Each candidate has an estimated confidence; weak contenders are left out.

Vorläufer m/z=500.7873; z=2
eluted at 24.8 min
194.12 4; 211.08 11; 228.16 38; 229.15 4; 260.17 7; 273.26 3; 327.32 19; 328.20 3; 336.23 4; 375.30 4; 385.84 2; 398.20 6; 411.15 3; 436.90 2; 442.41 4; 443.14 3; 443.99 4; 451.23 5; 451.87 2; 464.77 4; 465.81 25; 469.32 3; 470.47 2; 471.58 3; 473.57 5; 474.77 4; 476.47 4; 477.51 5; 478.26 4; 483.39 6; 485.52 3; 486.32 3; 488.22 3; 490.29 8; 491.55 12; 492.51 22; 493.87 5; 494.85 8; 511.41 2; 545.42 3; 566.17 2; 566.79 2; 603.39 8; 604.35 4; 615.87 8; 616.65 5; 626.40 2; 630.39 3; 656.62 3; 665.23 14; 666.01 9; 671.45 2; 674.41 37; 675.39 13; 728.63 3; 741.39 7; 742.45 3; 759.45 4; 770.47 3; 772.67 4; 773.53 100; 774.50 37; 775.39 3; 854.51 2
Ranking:
* VQVALDDIK 0.99
PTMs: none
Chemical formula: C44H77N11O15
Precursor mass error: -0.0 ppm
Explained intensity: 58%
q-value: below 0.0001
Source protein: Proline--tRNA ligase (proS, A0AAC9W351)
Order taken from the database: V1-Q2
Ion assignments:
194.12 4 n/a; 211.08 11 b(2)-NH3; 228.16 38 b(2); 229.15 4 n/a; 260.17 7 y(2); 273.26 3 n/a; 327.32 19 b(3); 328.20 3 n/a; 336.23 4 n/a; 375.30 4 y(3); 385.84 2 n/a; 398.20 6 b(4); 411.15 3 n/a; 436.90 2 n/a; 442.41 4 n/a; 443.14 3 n/a; 443.99 4 n/a; 451.23 5 n/a; 451.87 2 n/a; 464.77 4 n/a; 465.81 25 n/a; 469.32 3 n/a; 470.47 2 n/a; 471.58 3 n/a; 473.57 5 n/a; 474.77 4 n/a; 476.47 4 n/a; 477.51 5 n/a; 478.26 4 n/a; 483.39 6 a(5); 485.52 3 n/a; 486.32 3 n/a; 488.22 3 n/a; 490.29 8 y(4); 491.55 12 n/a; 492.51 22 n/a; 493.87 5 n/a; 494.85 8 n/a; 511.41 2 b(5); 545.42 3 n/a; 566.17 2 n/a; 566.79 2 n/a; 603.39 8 y(5); 604.35 4 y(5) 13C; 615.87 8 n/a; 616.65 5 n/a; 626.40 2 b(6); 630.39 3 n/a; 656.62 3 n/a; 665.23 14 n/a; 666.01 9 n/a; 671.45 2 n/a; 674.41 37 y(6); 675.39 13 y(6) 13C; 728.63 3 n/a; 741.39 7 b(7); 742.45 3 b(7) 13C; 759.45 4 n/a; 770.47 3 n/a; 772.67 4 n/a; 773.53 100 y(7); 774.50 37 y(7) 13C; 775.39 3 n/a; 854.51 2 b(8)

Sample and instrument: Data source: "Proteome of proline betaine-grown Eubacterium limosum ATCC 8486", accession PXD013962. Organism: Eubacterium limosum. Peptides were generated by digestion with trypsin. Spectra were acquired on Orbitrap Fusion. MS2 resolution: low (0.5 m/z tolerance).